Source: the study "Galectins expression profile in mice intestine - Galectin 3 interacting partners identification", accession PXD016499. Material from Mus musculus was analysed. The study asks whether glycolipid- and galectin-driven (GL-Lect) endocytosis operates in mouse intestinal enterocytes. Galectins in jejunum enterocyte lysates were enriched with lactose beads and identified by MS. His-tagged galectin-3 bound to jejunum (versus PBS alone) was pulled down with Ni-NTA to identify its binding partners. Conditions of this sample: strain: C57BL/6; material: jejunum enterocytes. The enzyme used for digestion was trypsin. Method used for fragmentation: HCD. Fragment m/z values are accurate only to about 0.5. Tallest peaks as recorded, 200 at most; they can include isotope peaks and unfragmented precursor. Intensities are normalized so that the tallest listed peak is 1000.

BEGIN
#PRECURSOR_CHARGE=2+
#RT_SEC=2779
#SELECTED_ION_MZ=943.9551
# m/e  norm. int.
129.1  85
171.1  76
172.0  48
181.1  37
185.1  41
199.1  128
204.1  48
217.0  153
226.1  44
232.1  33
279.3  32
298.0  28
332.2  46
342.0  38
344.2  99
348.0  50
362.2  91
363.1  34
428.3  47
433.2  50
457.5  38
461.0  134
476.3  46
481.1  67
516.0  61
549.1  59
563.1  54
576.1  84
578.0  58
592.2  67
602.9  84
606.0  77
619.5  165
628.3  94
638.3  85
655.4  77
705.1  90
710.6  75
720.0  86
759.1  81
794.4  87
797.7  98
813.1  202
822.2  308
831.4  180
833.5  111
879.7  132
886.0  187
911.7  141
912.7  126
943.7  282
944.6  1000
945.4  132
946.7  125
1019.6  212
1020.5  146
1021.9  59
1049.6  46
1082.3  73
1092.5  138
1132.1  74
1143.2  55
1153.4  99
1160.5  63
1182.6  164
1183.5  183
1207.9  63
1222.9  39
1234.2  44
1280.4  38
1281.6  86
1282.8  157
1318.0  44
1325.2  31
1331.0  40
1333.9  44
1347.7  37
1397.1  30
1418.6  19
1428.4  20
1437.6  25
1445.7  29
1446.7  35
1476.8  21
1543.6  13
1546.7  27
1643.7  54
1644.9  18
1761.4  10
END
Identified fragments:
- y2, 204.1
- y3, 332.2
- y4, 461.0
- y6, 619.5
- y8, 831.4
- y10, 1019.6
- y11, 1182.6
- y12, 1281.6
- y15^2, 822.2
- b3, 342.0
- b6, 705.1
- b10, 1153.4
- y1-18, 129.1
- a2, 217.0
- y10 M+1, 1020.5
Candidate sequences:
* MLPTYVYGMPDGTEKGK [99%]
Calculated monoisotopic mass: 1885.8954 Da | Precursor error: +0.1 ppm | Intensity explained: 24% | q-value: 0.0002 | Taxon: Mus musculus | Measured neutral mass: 1885.896 Da